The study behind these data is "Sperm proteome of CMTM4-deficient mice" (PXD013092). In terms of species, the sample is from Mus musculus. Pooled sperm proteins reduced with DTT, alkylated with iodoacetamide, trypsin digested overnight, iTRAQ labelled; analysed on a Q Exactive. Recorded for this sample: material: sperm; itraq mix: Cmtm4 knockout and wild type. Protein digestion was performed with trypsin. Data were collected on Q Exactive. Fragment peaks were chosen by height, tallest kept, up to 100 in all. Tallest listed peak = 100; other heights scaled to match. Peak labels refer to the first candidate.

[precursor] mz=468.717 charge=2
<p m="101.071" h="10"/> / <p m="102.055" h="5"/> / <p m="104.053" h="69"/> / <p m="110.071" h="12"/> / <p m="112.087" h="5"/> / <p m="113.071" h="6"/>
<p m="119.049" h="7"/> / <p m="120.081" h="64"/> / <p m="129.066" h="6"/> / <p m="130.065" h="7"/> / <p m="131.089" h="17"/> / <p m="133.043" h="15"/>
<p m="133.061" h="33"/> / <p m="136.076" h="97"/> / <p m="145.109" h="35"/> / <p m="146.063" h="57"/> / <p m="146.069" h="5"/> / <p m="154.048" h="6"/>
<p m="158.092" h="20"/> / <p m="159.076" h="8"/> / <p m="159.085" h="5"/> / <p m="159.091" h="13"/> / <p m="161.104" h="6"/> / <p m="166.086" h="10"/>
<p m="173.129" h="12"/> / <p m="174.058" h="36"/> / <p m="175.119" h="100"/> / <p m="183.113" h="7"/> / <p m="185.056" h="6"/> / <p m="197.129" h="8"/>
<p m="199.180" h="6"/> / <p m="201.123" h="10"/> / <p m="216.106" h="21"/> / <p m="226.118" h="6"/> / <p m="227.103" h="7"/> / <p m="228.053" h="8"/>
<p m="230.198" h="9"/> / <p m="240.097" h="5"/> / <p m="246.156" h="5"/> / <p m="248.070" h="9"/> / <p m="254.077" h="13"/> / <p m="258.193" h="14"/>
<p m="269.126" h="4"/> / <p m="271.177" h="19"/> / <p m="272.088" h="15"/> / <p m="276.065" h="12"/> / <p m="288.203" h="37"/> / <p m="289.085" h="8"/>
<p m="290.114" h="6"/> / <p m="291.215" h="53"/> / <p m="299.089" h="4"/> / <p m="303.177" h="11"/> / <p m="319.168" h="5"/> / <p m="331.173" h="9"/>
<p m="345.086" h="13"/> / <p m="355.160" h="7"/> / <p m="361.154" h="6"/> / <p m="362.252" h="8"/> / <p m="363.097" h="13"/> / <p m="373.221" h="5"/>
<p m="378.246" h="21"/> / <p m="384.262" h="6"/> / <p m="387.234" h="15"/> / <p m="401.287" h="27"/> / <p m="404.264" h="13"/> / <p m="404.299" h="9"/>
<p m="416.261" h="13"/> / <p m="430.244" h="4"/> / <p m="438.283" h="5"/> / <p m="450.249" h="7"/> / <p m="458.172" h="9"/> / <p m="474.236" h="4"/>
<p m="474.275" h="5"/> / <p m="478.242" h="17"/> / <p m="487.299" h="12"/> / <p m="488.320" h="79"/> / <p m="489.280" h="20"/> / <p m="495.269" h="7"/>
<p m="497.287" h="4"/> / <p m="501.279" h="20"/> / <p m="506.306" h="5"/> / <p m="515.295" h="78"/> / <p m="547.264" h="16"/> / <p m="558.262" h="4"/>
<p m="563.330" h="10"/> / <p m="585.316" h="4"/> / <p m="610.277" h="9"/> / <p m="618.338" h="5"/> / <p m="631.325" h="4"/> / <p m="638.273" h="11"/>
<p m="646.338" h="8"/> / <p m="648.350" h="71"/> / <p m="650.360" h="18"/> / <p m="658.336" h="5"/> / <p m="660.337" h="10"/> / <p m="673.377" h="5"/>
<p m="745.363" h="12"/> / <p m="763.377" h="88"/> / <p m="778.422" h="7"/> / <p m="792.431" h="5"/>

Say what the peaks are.
175.119 = y1 +R | 288.203 = y2 +L | 401.287 = y3 +L | 488.320 = y4 +S | 648.350 = y5 +C[+57.0215] | 763.377 = y6 +D | 174.058 = b1 +[+42.0106]-M | 289.085 = b2 +D | 158.092 = y1-NH3 | 271.177 = y2-NH3 | 384.262 = y3-NH3 | 631.325 = y5-NH3 | 745.363 = y6-H2O | 146.063 = a1 | 345.086 = int DC[+57.0215]S-H2O | 361.154 = int C[+57.0215]SL | 363.097 = int DC[+57.0215]S | 474.236 = int C[+57.0215]SLL | 104.053 = imm(M) | 112.087 = imm(R-NH3) | 133.043 = imm(C(cam))

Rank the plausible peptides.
{"[+42.0106]-MDC[+57.0215]SLLR": "confident"}

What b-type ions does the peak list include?
b1 and b2.